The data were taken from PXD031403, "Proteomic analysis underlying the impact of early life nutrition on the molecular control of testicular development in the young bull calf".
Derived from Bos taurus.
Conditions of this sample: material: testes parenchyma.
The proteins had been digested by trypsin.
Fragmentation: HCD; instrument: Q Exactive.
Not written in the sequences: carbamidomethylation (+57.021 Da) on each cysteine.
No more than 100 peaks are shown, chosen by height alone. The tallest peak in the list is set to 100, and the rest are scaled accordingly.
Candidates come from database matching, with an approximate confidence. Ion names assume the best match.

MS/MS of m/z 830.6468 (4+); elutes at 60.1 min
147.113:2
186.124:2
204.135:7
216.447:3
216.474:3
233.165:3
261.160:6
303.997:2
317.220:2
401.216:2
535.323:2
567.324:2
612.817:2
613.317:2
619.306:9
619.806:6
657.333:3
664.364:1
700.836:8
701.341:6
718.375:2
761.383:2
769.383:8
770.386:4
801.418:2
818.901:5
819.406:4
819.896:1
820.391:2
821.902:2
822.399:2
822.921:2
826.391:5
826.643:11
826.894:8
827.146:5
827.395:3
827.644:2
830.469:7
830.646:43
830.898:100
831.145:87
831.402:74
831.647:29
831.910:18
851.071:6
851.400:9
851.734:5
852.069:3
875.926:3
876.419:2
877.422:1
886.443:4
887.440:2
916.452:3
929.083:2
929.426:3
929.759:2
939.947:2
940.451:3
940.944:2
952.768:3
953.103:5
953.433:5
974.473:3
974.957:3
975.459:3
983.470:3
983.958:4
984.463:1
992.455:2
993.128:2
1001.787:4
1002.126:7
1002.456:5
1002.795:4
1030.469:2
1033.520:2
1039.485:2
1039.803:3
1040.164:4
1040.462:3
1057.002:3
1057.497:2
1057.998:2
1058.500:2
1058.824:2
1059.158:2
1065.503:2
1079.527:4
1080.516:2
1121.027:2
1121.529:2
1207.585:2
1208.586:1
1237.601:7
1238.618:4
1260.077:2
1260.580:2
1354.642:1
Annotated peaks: precursor(4+) iso1 (830.898) | precursor(4+) iso2 (831.145) | precursor(4+) iso3 (831.402) | precursor(4+) (830.646) | precursor-17(4+) iso1 (826.643) | y22(3+) iso1 (851.400) | b7 (769.383) | precursor-17(4+) iso2 (826.894) | b26(3+) iso1 (1002.126) | y2 (204.135) | int FL (261.160) | y22(3+) (851.071) | b25(3+) iso1 (953.103) | b25(3+) iso2 (953.433) | b26(3+) iso2 (1002.456) | precursor-17(4+) (826.391) | b15(2+) (818.901) | precursor-17(4+) iso3 (827.146) | y22(3+) iso2 (851.734) | b26(3+) iso3 (1002.795) | b15(2+) iso1 (819.406) | b7 iso1 (770.386) | y9 (1079.527) | b26(3+) (1001.787) | b18(2+) (983.470) | b25(3+) (952.768) | y22(3+) iso3 (852.069) | b18-17(2+) (974.957) | b18-18(2+) (974.473) | b17(2+) iso1 (940.451) | b18-17(2+) iso1 (975.459) | y8 (916.452) | int FL-28 (233.165) | b16(2+) (875.926) | b19(2+) (1057.002) | b17(2+) (939.947) | b19(2+) iso1 (1057.497) | b19(2+) iso3 (1058.500) | b5 (567.324) | y3 (317.220) | b11(2+) (612.817) | b22(2+) iso1 (1260.580) | b27(3+) (1039.485) | b20(2+) iso1 (1121.529) | y1 (147.113) | b19(2+) iso2 (1057.998) | y2-18 (186.124) | b24(3+) (929.083) | b14(2+) (761.383) | b11(2+) iso1 (613.317) | y7(2+) (401.216) | y7 (801.418) | b22(2+) (1260.077) | y5 (535.323) | b17(2+) iso2 (940.944) | y10 (1207.585) | b20(2+) (1121.027) | y10 iso1 (1208.586) | y6 (664.364) | y11 (1354.642)
Possible identities:
- VVRPDSDLGERPAEDNQSFQYDHEAFLGK: near certain, 99%
Mods: none
Formula: C144H215N41O50
Share of listed intensity explained: 75%
Bonds covered: 18 of 28
Protein match: Reticulocalbin-1 (RCN1, G3N2L2)
Order taken from the database: V1-D5, S6-D7, L8-R11, P12-E14